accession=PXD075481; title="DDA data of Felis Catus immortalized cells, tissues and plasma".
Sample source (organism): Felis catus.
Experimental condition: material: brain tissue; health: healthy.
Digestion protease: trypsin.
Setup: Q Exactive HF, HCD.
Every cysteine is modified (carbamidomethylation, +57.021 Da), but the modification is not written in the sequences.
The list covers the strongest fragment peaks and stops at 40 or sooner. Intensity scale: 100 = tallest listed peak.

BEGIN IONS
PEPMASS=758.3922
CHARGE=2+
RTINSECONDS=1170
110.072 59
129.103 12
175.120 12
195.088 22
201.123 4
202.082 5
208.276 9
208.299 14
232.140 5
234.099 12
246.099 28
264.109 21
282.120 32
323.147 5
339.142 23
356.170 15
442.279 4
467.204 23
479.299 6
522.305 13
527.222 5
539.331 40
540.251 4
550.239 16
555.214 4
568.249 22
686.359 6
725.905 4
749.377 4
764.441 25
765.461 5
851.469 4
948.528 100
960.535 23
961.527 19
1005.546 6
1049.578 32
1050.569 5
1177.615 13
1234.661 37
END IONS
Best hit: GSHGQTPSPGAPPLGR
Probability correct: 0.99
Modifications: none; Precursor error: +7.2 ppm; Explained intensity: 73%; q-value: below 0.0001; Protein: Synapsin-1 (SYN1, A0ABI7VZJ9); Taxon: Felis catus; Neutral mass: 1514.770 Da; Order taken from the database: G1-S2, P9-A11, P13-L14
Explained peaks: 110.07: imm H | 175.12: y1 | 195.09: int HG | 232.14: y2 | 264.11: b3-H2O | 282.12: b3 | 323.15: int HGQ | 339.14: b4 | 442.28: y4 | 467.20: b5 | 522.31: y5-NH3 | 539.33: y5 | 540.25: a6 | 550.24: b6-H2O | 568.25: b6 | 686.36: y14++ | 749.38: parent-H2O++ | 764.44: y8 | 851.47: y9 | 948.53: y10 | 1049.58: y11 | 1234.66: y13